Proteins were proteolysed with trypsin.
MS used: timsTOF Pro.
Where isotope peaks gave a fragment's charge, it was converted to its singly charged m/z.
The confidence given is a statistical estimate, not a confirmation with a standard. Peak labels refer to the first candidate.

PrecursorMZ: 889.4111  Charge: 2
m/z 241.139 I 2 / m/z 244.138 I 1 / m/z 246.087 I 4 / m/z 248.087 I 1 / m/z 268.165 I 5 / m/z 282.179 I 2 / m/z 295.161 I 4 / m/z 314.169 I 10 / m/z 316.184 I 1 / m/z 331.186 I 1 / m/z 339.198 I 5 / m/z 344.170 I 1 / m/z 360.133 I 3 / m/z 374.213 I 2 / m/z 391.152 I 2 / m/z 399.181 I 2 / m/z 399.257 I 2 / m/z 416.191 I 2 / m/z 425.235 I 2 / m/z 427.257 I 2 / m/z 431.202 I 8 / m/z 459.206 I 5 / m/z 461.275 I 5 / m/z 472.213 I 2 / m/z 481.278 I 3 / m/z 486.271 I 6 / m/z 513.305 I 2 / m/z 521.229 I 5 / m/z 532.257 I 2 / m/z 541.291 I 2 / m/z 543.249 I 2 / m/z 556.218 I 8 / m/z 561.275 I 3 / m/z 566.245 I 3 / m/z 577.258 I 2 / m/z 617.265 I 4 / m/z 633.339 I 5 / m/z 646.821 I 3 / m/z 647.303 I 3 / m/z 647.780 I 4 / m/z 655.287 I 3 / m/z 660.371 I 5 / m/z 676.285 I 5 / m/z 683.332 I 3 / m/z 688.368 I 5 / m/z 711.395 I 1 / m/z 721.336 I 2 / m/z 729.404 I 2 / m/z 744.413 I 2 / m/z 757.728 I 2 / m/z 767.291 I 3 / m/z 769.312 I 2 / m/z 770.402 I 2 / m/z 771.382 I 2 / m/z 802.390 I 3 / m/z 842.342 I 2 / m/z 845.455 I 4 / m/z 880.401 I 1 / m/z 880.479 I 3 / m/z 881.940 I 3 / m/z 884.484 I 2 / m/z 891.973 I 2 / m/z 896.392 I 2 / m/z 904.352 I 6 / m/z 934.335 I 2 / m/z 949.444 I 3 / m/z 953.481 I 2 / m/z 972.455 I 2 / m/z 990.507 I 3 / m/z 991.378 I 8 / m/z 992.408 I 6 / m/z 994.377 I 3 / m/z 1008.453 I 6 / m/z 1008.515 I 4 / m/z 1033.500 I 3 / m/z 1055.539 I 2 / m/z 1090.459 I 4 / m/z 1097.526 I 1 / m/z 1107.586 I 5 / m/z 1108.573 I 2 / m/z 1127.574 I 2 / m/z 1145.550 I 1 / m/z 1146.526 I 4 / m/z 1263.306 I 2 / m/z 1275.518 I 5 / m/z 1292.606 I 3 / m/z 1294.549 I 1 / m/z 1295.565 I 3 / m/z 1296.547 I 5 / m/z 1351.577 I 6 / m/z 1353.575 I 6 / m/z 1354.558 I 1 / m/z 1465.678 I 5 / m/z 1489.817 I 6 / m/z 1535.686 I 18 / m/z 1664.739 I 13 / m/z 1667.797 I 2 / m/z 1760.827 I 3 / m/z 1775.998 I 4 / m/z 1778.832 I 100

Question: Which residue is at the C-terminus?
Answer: That is arginine (R).

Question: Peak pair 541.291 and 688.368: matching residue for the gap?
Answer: For a gap of 147.077, the match is phenylalanine (F), with residue mass 147.068.

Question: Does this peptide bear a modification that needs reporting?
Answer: Yes. Modification list: carbamidomethylation on C13.

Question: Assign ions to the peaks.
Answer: 521.229 is y3 +C[+57.0215]WR; 767.291 is y5 +MD; 904.352 is y6 +H; 991.378 is y7 +S; 1090.459 is y8 +V; 1294.549 is y10 +GF; 647.780 is y10(2+); 1351.577 is y11 +G; 676.285 is y11(2+); 1535.686 is y13 +AL; 1664.739 is y14 +E; 314.169 is b3 +IEA; 427.257 is b4 +L; 541.291 is b6 +GG; 688.368 is b7 +F; 344.170 is y2-NH3; 399.257 is a4; 513.305 is a6; 660.371 is a7; 880.401 is precursor-H2O(2+)

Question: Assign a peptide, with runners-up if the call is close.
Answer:
1. IEALGGFVSHMDC[+57.0215]WR	firm, 99%

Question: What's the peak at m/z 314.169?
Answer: You are looking at b3 at m/z 314.169, which corresponds to the first 3 residues (IEA), charge 1+.

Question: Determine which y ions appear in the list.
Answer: y3, y5, y6, y7, y8, y10, y11, y13 and y14.

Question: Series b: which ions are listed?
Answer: b3, b4, b6 and b7.